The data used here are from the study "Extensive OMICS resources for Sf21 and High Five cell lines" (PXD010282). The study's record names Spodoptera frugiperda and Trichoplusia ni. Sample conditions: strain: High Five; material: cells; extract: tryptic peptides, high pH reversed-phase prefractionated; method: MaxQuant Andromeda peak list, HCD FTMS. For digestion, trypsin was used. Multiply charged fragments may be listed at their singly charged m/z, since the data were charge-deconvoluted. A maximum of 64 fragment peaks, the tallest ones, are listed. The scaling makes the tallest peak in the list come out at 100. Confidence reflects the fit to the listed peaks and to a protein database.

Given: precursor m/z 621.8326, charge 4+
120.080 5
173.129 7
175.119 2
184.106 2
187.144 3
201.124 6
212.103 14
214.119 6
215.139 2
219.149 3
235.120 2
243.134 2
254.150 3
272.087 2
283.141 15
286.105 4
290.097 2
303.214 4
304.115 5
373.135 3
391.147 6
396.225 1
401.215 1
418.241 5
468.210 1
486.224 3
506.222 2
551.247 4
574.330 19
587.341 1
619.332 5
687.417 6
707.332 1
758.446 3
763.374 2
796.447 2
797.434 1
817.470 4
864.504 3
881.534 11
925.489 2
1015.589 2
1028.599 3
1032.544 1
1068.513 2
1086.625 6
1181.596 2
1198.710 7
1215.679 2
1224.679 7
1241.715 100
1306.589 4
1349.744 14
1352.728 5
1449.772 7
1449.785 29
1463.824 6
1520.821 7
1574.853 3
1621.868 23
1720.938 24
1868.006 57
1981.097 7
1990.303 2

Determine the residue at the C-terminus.
K, lysine.

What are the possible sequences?
ISSDTIFVTAPHEATGGIIGVN[Deamidated]RK (confidence 99%)

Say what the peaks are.
* 1868.006 = y18
* 1449.785 = y14
* 1720.938 = y17
* 1621.868 = y16
* 574.330 = y5
* 1520.821 = y15
* 1981.097 = y19
* 173.129 = a2
* 687.417 = y6
* 201.124 = b2
* 1086.625 = y11
* 391.147 = int(SSDT)
* 1352.728 = y13
* 418.241 = y3
* 120.080 = imm(F)
* 304.115 = int(SDT)
* 286.105 = int(SDT-H2O)
* 303.214 = y2
* 187.144 = int(TI-CO)
* 486.224 = b5-H2O
* 1215.679 = y12
* 1015.589 = y10
* 215.139 = int(TI)
* 272.087 = int(SSD-H2O)
* 235.120 = int(PH)
* 290.097 = int(SSD)
* 401.215 = y3-NH3

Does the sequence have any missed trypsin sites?
1 missed: after R23.

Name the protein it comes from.
Clathrin heavy chain (LOC118274453, A0A9R0EXF0, Spodoptera frugiperda), residues 305 to 328; number of other genes with the same peptide: 2.

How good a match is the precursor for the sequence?
Taking 621.8328 as the calculated m/z, the error equals -0.3 ppm.